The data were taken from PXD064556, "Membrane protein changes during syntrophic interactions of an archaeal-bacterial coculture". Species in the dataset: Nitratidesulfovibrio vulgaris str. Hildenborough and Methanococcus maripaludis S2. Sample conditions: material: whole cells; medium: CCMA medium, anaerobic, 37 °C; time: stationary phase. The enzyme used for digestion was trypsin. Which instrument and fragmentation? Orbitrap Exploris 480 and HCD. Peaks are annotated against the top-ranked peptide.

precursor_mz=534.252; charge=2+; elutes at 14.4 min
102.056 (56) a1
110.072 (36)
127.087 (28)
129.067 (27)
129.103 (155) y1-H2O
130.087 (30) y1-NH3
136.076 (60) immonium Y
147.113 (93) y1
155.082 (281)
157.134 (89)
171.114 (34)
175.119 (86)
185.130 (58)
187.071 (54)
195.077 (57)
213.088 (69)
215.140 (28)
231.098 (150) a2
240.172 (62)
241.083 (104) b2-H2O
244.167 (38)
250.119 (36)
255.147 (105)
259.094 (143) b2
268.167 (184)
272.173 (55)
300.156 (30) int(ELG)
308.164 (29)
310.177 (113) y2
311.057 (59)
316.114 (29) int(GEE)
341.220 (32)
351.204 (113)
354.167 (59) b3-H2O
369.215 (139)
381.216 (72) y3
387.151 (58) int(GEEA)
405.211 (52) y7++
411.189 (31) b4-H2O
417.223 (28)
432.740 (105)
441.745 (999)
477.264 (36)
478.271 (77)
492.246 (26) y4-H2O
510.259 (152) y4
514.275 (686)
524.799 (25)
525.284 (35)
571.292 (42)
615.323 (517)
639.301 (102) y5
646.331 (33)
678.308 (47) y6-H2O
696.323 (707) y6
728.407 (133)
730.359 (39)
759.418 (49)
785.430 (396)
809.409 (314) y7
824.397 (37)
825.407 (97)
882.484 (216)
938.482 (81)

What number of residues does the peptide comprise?
The peptide has 9 residues.

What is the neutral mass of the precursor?
The value is 1066.489 Da, the product of (m/z − 1.00728) and 2.

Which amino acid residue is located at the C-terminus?
Lysine (K)

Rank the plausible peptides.
EELGEEAYK - 99%
Apparently also in the isolation window: LAPGITPGNAR (2+), giving y1 175.12, b2 185.13, y4 417.22, y5 514.28, y6 615.32, y7 728.41, y8 785.43, y9 882.48